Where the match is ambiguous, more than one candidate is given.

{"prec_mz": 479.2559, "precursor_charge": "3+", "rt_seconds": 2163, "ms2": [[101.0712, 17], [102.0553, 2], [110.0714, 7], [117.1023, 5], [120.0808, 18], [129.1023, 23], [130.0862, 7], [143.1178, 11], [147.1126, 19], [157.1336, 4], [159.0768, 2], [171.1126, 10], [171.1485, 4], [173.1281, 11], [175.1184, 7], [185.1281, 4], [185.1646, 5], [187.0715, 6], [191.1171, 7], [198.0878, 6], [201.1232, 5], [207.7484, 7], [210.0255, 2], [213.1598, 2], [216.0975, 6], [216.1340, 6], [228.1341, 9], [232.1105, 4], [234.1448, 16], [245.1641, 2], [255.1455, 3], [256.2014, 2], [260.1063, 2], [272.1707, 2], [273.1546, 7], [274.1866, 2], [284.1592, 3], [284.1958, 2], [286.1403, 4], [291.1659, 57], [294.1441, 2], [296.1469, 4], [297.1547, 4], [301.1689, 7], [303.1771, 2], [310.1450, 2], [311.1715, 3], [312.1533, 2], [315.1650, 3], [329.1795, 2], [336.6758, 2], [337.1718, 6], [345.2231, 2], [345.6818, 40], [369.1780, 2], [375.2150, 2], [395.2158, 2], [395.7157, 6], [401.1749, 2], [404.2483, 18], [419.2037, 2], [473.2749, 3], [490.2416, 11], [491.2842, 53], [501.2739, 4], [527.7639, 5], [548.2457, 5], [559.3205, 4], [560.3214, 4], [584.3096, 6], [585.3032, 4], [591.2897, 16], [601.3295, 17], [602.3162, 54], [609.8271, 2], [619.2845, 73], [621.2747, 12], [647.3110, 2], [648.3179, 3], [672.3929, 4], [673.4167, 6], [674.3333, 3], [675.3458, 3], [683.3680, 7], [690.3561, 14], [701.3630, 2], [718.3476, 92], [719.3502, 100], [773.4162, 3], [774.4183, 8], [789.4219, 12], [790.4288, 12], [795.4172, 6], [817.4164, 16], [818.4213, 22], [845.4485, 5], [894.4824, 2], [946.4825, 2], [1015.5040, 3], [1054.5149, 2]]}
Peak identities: 147.11 y1, 234.14 y2, 291.17 y3, 404.25 y4, 491.28 y5, 375.22 b3, 490.24 b4, 619.28 b5, 310.15 b5++, 718.35 b6, 817.42 b7, 129.10 y1-H2O, 130.09 y1-NH3, 216.13 y2-H2O, 273.15 y3-H2O, 473.27 y5-H2O, 601.33 y6-H2O, 602.32 y6-NH3, 301.17 y6-H2O++, 191.12 a2, 591.29 a5, 690.36 a6, 789.42 a7, 143.12 int. IG-CO, 171.11 int. IG, 173.13 int. SI-CO, 198.09 int. QS-H2O, 201.12 int. SI, 216.10 int. QS, 228.13 int. VQ, 297.15 int. VQS-H2O, 311.17 int. QSI-H2O, 315.17 int. VQS, 329.18 int. QSI, 401.17 int. RDE, 419.20 int. FRD, 548.25 int. FRDE, 101.07 immonium Q, 102.06 immonium E, 120.08 immonium F
Possible identities:
* AFRDEVVQSIGSK 99%
Formula: C62H102N18O21
Theoretical neutral mass: 1434.7467 Da
Error: -0.6 ppm
Matched intensity: 63%
Backbone bonds with an ion: 10 of 12
From protein: Sulfurtransferase (RAM_46225, A0A9R0P7P1)
Protein's organism: Amycolatopsis mediterranei
Observed mass: 1434.746 Da
Stretches of unproven order: A1-R3

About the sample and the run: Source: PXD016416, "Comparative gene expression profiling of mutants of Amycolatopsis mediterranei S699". Derived from Amycolatopsis mediterranei S699. Conditions of this sample: material: cells. The proteins underwent trypsin digestion. These spectra were measured on Q Exactive.